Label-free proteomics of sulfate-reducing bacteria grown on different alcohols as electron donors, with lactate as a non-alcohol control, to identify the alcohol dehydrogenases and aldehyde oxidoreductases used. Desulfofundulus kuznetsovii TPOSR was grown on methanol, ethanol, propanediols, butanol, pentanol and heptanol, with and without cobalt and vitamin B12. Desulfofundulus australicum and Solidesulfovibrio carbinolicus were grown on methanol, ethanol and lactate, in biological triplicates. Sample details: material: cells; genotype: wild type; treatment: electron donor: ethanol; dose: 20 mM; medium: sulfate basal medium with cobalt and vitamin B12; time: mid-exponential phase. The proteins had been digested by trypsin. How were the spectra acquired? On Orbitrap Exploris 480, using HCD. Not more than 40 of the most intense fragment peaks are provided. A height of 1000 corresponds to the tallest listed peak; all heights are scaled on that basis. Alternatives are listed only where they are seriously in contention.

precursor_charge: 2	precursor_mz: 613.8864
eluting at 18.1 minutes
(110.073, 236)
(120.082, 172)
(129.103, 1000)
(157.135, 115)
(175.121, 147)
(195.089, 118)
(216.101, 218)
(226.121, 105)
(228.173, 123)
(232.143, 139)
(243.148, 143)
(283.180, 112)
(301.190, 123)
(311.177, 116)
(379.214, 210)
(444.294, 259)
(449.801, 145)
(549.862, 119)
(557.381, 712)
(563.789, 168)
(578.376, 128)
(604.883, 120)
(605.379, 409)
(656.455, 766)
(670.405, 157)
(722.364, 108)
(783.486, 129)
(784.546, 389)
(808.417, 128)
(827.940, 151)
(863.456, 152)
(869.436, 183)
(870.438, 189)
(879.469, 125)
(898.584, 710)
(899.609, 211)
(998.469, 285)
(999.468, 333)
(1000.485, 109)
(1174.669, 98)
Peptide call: AGSINKVILVGR
Probability correct: 0.99
Mods: none
Calculated mass: 1225.7507 Da
Share of listed intensity explained: 53%
Backbone bonds with an ion: 10 of 11
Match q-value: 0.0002
Source protein: Single-stranded DNA-binding protein (C3Y92_14690, A0A4P6HNZ7)
Neutral mass: 1225.758 Da
Residues the ladder does not order: L9-V10
Matched peaks:
  175.121 y1
  216.101 b3
  228.173 int KV
  232.143 y2
  243.148 int NK
  311.177 b4-18
  444.294 y4
  449.801 y8^2+
  549.862 y10^2+
  557.381 y5
  578.376 y11^2+
  604.883 precursor-18^2+
  605.379 precursor-17^2+
  656.455 y6
  670.405 b7
  783.486 b8
  784.546 y7
  898.584 y8